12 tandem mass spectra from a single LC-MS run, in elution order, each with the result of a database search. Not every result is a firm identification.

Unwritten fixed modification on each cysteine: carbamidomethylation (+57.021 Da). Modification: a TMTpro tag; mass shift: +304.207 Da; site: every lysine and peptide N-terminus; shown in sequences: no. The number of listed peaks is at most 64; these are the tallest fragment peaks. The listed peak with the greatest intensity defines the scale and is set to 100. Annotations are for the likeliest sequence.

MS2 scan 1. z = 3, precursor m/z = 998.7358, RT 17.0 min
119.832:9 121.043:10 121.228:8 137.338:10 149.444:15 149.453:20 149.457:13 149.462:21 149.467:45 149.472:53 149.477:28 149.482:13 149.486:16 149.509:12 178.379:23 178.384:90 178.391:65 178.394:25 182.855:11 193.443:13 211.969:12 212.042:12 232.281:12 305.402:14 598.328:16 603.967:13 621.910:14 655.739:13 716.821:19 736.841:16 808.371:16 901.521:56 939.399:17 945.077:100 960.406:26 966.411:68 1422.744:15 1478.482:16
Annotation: none
Best match: no peptide assigned

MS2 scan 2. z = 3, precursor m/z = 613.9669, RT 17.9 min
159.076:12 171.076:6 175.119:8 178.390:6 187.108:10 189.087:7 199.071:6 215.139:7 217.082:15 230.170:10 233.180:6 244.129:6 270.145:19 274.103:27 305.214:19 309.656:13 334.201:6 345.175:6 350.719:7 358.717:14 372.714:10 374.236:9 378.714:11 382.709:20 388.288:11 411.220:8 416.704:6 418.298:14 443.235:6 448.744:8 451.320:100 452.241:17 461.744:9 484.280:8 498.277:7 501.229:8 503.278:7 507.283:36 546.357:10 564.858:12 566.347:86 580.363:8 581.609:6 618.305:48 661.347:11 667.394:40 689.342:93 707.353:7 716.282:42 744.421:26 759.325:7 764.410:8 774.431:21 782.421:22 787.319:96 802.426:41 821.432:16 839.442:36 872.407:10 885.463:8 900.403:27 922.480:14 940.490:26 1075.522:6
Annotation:
y1 +K: 451.320
y2 +D: 566.347
y3 +T: 667.394
y3 2+: 334.201
y4 +D: 782.421
y5 +G: 839.442
y6 +T: 940.490
b3 +S(ph)ED: 716.282
b4 +A: 787.319
b5 +I: 900.403
y4-H2O: 764.410
y4-H2O 2+: 382.709
y5-H2O: 821.432
y5-H2O 2+: 411.220
y6-H2O: 922.480
y6-H2O 2+: 461.744
b2-H3PO4: 503.278
b3-H3PO4: 618.305
b4-H3PO4: 689.342
b5-H3PO4: 802.426
b8-H3PO4: 1075.522
a4: 759.325
a5: 872.407
internal TG: 159.076
internal DT-CO: 189.087
internal DT-H2O: 199.071
internal IT: 215.139
internal DT: 217.082
internal TGD: 274.103
cleaved tag: 305.214
Best match: S(ph)EDAITGDTDK
Posterior probability: 99%
Alternatives: none
Theoretical neutral mass: 1838.8796 Da
Precursor mass error: -0.4 ppm
Explained intensity: 70%

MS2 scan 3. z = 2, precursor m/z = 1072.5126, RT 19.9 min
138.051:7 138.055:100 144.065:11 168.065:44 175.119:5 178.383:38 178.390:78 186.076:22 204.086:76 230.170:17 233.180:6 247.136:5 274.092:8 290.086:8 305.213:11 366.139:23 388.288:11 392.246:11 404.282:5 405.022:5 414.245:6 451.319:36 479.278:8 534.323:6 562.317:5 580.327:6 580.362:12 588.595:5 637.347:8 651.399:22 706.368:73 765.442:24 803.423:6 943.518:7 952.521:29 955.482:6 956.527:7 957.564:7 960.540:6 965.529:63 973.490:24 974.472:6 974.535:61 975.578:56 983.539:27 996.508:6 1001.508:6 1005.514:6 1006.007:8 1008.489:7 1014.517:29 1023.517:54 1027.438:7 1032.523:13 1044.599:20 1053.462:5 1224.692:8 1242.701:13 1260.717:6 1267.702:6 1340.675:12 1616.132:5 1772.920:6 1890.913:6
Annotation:
y1 +K: 451.319
y2 +E: 580.362
y3 +A: 651.399
y4 +N: 765.442
y6 +PI: 975.578
y9 +PTS(ph): 1340.675
b1 +S: 392.246
b2 +S: 479.278
b3 +T: 580.327
b4 +G: 637.347
y6-H2O: 957.564
y7-H3PO4: 1044.599
y9-H3PO4: 1242.701
b3-H2O: 562.317
b5-H3PO4: 706.368
b6-H3PO4: 803.423
precursor-H3PO4 2+: 1023.517
cleaved tag: 305.213
Best match: SSTGS(ph)PTS(ph)PINAEK
Posterior probability: 98%
Alternatives: none
Theoretical neutral mass: 2143.0096 Da
Precursor mass error: +0.5 ppm
Explained intensity: 31%

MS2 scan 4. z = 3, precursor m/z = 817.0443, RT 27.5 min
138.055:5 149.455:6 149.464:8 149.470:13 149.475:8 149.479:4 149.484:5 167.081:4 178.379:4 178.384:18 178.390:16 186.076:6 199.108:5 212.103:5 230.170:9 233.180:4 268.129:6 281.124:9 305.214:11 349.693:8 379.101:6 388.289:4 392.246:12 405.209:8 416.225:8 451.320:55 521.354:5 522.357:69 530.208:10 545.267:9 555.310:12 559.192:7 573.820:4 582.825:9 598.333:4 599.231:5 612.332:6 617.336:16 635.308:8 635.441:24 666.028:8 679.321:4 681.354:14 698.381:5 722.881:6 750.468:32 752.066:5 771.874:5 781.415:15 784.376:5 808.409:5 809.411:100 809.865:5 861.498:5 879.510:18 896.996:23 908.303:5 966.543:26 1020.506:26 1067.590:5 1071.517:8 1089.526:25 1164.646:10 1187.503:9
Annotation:
y1 +K: 451.320
y2 +A: 522.357
y3 +L: 635.441
y4 +D: 750.468
y5 +E: 879.510
y6 +S: 966.543
y7 +T: 1067.590
y8 +P: 1164.646
y8 2+: 582.825
y11 2+ +PNS(ph): 771.874
b1 +S: 392.246
b2 +Y: 555.310
b3 +G: 612.332
y5-H2O: 861.498
y8-H2O 2+: 573.820
y9-H3PO4 2+: 617.336
y11-H3PO4 2+: 722.881
b4-H3PO4: 681.354
b5-H3PO4: 809.411
b7-H3PO4: 1020.506
b8-H3PO4: 1187.503
internal PT: 199.108
internal PN: 212.103
internal PNS(ph): 379.101
internal PTSED: 530.208
cleaved tag: 305.214
Best match: SYGS(ph)QPNS(ph)PTSEDLAK
Posterior probability: 99%
Alternatives: none
Theoretical neutral mass: 2448.1108 Da
Precursor mass error: +0.1 ppm
Explained intensity: 62%

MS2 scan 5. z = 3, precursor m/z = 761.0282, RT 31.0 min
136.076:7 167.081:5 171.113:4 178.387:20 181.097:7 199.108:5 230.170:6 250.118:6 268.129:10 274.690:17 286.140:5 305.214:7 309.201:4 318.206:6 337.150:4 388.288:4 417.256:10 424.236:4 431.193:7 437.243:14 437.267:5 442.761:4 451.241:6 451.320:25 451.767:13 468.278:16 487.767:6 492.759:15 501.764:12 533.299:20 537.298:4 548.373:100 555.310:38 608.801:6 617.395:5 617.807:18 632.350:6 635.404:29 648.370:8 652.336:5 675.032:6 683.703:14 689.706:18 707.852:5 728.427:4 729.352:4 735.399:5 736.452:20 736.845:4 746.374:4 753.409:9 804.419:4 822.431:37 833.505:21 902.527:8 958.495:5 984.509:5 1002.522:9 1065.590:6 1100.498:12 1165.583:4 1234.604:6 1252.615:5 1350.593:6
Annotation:
y1 +K: 451.320
y2 +P: 548.373
y2 2+: 274.690
y3 +S: 635.404
y3 2+: 318.206
y4 +T: 736.452
y5 +P: 833.505
y5 2+: 417.256
b1 +Y: 468.278
b2 +S: 555.310
b4 +PT: 753.409
y3-H2O: 617.395
y3-H2O 2+: 309.201
y6-H3PO4: 902.527
y6-H3PO4 2+: 451.767
y7-H3PO4: 1065.590
y7-H3PO4 2+: 533.299
y9-H3PO4 2+: 632.350
b2-H2O: 537.298
b4-H2O: 735.399
b5-H3PO4: 822.431
b7-H2O: 1100.498
b9-H3PO4: 1350.593
internal PT-CO: 171.113
internal PT-H2O: 181.097
internal PT: 199.108
internal SPT-H2O: 268.129
internal SPT: 286.140
immonium Y: 136.076
cleaved tag: 305.214
Best match: YSPTS(ph)PTYS(ph)PTSPK
Posterior probability: 98%
Alternatives: none
Theoretical neutral mass: 2280.0613 Da
Precursor mass error: +0.6 ppm
Explained intensity: 65%

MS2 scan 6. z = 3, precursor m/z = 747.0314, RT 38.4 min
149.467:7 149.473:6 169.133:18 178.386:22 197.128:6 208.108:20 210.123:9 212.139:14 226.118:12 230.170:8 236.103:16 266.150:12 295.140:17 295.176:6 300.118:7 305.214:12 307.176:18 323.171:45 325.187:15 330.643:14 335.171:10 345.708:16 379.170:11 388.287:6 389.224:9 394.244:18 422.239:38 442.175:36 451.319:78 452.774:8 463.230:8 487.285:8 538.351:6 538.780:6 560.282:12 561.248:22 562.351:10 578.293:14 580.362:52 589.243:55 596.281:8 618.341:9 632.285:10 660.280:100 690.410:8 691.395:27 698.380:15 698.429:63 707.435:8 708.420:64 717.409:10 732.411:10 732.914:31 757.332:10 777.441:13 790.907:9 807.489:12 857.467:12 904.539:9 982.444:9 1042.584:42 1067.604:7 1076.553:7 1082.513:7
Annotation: none
Best match: unidentified

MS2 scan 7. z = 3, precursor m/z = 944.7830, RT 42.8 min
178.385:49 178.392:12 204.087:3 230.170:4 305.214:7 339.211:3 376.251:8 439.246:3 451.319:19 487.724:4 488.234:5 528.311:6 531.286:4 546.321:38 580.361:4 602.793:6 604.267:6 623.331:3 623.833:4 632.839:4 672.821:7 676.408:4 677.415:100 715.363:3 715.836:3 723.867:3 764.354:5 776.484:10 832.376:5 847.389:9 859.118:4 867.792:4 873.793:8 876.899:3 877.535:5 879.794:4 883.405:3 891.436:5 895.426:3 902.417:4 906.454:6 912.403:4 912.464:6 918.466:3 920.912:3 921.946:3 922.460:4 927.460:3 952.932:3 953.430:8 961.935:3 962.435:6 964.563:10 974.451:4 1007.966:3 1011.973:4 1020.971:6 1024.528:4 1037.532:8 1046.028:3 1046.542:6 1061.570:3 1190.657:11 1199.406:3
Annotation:
y1 +K: 451.319
y2 +E: 580.361
y3 +P: 677.415
y3 2+: 339.211
y4 +V: 776.484
y5 +T: 877.535
y6 +S: 964.563
y8 +PE: 1190.657
b1 +A: 376.251
b6 2+: 488.234
y17-H3PO4 2+: 1046.028
b3-H3PO4: 546.321
b6-H3PO4 2+: 439.246
b11-H3PO4 2+: 715.836
cleaved tag: 305.214
y17-H3PO4 2+ iso1: 1046.542
Best match: ATS(ph)PPHLDGTS(ph)NPESTVPEK
Posterior probability: 65%
Alternatives: ATS(ph)PPHLDGT(ph)SNPESTVPEK - 25%
The peaks do not settle the modification site.

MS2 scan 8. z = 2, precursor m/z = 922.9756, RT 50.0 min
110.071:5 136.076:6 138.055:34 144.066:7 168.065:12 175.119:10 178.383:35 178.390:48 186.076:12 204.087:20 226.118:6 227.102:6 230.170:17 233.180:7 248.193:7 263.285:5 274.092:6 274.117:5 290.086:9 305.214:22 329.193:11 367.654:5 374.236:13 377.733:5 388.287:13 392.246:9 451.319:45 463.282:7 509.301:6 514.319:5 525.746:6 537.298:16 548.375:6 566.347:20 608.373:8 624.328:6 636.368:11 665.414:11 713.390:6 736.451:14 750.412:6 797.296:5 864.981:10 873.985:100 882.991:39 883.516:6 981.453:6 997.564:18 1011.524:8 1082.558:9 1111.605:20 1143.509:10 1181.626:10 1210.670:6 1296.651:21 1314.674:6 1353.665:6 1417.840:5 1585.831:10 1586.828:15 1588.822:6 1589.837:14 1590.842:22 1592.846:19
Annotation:
y1 +K: 451.319
y2 +D: 566.347
y3 +V: 665.414
y4 +A: 736.451
y5 +F: 883.516
y7 +GG: 997.564
y8 +N: 1111.605
y9 +V: 1210.670
b2-H3PO4: 537.298
b3-H3PO4: 636.368
b4-H3PO4: 750.412
b7-H3PO4: 1011.524
b8-H3PO4: 1082.558
b9-H3PO4: 1181.626
b10-H3PO4: 1296.651
precursor-H3PO4 2+: 873.985
immonium Y: 136.076
cleaved tag: 305.214
Best match: S(ph)YVNGGFAVDK
Posterior probability: 99%
Alternatives: none
Theoretical neutral mass: 1843.9367 Da
Precursor mass error: -0.0 ppm
Explained intensity: 39%

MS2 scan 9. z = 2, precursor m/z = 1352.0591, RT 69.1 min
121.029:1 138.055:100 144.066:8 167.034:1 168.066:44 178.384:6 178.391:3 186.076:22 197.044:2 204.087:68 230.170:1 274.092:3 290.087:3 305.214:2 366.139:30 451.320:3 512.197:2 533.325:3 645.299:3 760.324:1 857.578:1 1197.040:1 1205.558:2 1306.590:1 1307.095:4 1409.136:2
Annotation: none
Best match: none found

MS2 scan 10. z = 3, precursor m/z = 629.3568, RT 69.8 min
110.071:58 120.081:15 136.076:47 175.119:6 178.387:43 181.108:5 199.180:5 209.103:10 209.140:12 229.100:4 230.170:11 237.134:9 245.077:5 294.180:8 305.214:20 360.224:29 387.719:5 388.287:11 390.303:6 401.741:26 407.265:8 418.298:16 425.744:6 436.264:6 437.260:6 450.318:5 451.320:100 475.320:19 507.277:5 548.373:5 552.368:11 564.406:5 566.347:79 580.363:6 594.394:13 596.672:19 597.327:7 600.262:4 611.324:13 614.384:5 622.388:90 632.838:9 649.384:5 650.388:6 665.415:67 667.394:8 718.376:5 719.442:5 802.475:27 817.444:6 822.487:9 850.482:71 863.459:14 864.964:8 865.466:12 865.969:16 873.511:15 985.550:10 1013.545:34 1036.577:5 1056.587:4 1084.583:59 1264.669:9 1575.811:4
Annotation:
y1 +K: 451.320
y2 +D: 566.347
y3 +V: 665.415
y4 +H: 802.475
y4 2+: 401.741
y5 +A: 873.511
y5 2+: 437.260
y6 +Y: 1036.577
y8 +PM: 1264.669
y8 2+: 632.838
b1 +L: 418.298
b2 +G: 475.320
b3 +F: 622.388
b4 +P: 719.442
b5 +M: 850.482
b6 +Y: 1013.545
b7 +A: 1084.583
b8 2+ +H: 611.324
b10 2+ +VD: 718.376
a1: 390.303
a3: 594.394
a5: 822.487
a6: 985.550
a7: 1056.587
internal AH-CO: 181.108
internal AH: 209.103
internal HV-CO: 209.140
internal PM: 229.100
internal HV: 237.134
internal PMYAH: 600.262
immonium H: 110.071
immonium F: 120.081
immonium Y: 136.076
cleaved tag: 305.214
Best match: LGFPMYAHVDK
Posterior probability: 98%
Alternatives: none
Theoretical neutral mass: 1885.0417 Da
Precursor mass error: +3.6 ppm
Explained intensity: 75%

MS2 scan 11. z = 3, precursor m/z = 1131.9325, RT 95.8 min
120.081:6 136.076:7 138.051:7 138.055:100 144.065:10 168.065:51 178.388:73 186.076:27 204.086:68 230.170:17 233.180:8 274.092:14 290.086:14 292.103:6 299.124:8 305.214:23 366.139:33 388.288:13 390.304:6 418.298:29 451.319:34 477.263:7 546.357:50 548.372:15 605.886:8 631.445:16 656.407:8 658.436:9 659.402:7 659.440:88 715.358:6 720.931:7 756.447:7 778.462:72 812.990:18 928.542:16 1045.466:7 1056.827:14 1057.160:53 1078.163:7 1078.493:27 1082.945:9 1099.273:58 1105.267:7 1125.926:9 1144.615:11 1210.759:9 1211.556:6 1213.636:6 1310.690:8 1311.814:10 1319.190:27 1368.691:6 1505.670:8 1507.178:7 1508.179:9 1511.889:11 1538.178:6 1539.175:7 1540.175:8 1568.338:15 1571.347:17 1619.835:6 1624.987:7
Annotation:
y1 +K: 451.319
y4 +PTE: 778.462
y5 +K: 1210.759
y5 2+: 605.886
y6 +T: 1311.814
y6 2+: 656.407
y7 2+ +E: 720.931
y8 +A: 1511.889
y8 2+: 756.447
y9 +L: 1624.987
y9 2+: 812.990
b1 +L: 418.298
b2 +Q: 546.357
b3 +I: 659.440
b6 +PGD: 928.542
b8 +TD: 1144.615
y19-H3PO4 2+: 1319.190
b9-H3PO4: 1213.636
a1: 390.304
a3: 631.445
precursor-H3PO4 3+: 1099.273
precursor-H2O 3+: 1125.926
cleaved tag: 305.214
Best match: LQIPGDTDS(ph)SEIELAETKPTEK
Posterior probability: 65%
Alternatives: LQIPGDTDSS(ph)EIELAETKPTEK - 25%; LQIPGDT(ph)DSSEIELAETKPTEK - 5%
The peaks do not settle the modification site.

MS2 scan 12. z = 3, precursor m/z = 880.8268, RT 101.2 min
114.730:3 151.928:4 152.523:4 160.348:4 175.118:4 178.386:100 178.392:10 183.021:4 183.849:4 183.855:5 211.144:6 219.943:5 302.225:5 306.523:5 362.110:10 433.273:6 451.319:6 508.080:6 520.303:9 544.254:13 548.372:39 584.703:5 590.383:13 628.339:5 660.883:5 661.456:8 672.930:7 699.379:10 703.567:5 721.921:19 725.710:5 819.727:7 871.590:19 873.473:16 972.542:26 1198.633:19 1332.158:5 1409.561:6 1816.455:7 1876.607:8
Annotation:
y1 +K: 451.319
y2 +P: 548.372
y3 +L: 661.456
y5 +PL: 871.590
y10 2+: 721.921
b1 +Q: 433.273
b2 +S: 520.303
b6: 873.473
b7 +V: 972.542
b9 +PE: 1198.633
y10-H3PO4 2+: 672.930
internal PPS(ph): 362.110
Best match: QSPGAQVPEPPS(ph)PLPLLPK
Posterior probability: 98%
Alternatives: none
Theoretical neutral mass: 2639.4585 Da
Precursor mass error: +0.0 ppm
Explained intensity: 41%

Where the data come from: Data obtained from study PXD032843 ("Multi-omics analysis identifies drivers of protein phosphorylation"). The biological source of the sample is Mus musculus. The enzyme used for digestion was Lys-C. Frag. method: HCD.